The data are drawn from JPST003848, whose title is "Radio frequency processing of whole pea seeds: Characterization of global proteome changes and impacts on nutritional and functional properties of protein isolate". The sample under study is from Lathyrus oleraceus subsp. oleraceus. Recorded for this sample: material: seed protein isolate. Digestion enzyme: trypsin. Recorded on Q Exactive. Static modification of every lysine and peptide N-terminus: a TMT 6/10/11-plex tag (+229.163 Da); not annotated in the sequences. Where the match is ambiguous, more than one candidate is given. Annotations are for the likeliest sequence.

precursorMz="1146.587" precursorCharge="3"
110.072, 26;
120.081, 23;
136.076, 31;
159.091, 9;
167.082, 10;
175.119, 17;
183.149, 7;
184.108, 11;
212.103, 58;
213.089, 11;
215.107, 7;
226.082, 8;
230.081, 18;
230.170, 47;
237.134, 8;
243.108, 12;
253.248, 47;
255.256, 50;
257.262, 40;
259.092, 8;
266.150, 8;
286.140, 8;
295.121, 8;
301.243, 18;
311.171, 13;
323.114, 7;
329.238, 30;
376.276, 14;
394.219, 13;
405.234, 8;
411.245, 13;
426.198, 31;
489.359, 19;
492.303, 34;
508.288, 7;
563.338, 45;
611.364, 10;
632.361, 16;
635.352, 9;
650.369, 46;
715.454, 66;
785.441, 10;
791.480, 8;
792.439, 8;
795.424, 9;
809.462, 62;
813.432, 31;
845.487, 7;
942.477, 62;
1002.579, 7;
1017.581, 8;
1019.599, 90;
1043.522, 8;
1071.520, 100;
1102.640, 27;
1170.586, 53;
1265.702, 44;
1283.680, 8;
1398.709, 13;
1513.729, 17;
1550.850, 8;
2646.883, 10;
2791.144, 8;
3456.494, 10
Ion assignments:
1071.52,b7+
1019.60,y9+
942.48,b6+
809.46,y7+
212.10,internal PN
1170.59,b8+
230.17,whole tag
650.37,b4+
563.34,b3+
1265.70,y11-CH4SO+
492.30,b2+
813.43,b5+
426.20,internal DPNV
136.08,immonium Y
329.24,b1+
1102.64,y10-CH4SO+
110.07,immonium H
301.24,a1+
1513.73,b11+
175.12,y1+
632.36,b4-H2O+
411.25,y3+
394.22,y3-NH3+
311.17,internal PNV
1398.71,b10+
213.09,internal DP
184.11,internal PN-CO
785.44,a5+
611.36,y5+
635.35,internal PTSLHV
795.42,b5-H2O+
1043.52,a7+
792.44,y7-NH3+
286.14,internal VDA
1283.68,b9+
237.13,internal HV
259.09,internal EE
405.23,y7++
1002.58,y9-NH3+
Match: VYASYEEVLDDPNVDAVYM[Oxidation]PLPTSLHVR
Assignment confidence: probable, 90%
PTMs: oxidation on M19; Molecular formula: C152[13C]4H238N35[15N]O49S; Monoisotopic mass: 3436.7064 Da; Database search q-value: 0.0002; Taxon: Pisum sativum; Neutral mass: 3436.739 Da